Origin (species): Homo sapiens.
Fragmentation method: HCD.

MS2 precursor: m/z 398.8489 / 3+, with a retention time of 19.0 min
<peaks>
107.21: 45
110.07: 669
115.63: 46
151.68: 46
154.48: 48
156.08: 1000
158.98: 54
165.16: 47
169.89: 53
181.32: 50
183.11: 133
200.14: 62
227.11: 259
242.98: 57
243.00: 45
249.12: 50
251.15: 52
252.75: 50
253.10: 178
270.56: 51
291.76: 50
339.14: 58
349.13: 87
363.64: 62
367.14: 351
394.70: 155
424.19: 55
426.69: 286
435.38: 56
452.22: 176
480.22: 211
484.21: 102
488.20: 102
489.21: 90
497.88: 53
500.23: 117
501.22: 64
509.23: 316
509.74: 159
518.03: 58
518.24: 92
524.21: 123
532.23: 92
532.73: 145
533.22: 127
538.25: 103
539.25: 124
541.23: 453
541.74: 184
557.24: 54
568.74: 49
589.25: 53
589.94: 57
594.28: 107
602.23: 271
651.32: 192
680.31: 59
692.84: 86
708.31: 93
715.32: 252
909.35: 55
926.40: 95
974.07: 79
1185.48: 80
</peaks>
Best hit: LNDHLNNM(ox)AH
How sure: 99%
Modifications: oxidation on M8
Precursor mass error: +0.1 ppm
Source protein: 2-oxoadipate dehydrogenase complex component E1 (DHTKD1, Q96HY7)
Residues: 488-497
Organism: Homo sapiens
Neutral mass: 1193.525 Da
Order taken from the database: N7-M8
What each peak is:
110.07	Imm-H
156.08	y(1)
200.14	a(2)
227.11	y(2)
253.10	DH internal
367.14	NDH internal
424.19	y(4)-CH4SO
426.69	y(7)++
452.22	a(4)
480.22	b(4)
484.21	y(8)++
488.20	y(4)
489.21	LNNM(ox) internal
509.23	y(9)-CH4SO++
532.23	y(9)-H2O++
541.23	y(9)++
602.23	y(5)
651.32	y(6)-CH4SO
715.32	y(6)